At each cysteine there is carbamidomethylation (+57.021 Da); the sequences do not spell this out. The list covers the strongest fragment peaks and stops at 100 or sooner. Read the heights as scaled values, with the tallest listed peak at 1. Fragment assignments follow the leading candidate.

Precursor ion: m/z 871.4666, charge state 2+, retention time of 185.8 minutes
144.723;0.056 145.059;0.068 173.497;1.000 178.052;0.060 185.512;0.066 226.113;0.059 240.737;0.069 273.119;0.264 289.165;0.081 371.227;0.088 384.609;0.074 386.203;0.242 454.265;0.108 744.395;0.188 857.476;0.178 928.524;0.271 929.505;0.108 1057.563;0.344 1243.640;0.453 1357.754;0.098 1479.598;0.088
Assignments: [(1243.640, "y10"), (1057.563, "y9"), (928.524, "y8"), (273.119, "b3"), (386.203, "b4"), (744.395, "y6"), (857.476, "y7"), (289.165, "y2"), (145.059, "b2")]
Best match: SGQLLWEALENLVNR, probability 99%
Mods: none
Molecular formula: C77H124N22O24
Matched intensity: 53%
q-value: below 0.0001
Organism: Mus musculus
Order not shown by the fragments: S1-G2, E10-V13, N14-R15

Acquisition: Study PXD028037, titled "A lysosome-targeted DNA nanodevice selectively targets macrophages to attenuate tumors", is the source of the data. The sample comes from Mus musculus. The protease here was trypsin. Instrument and fragmentation method: Orbitrap Fusion Lumos, HCD.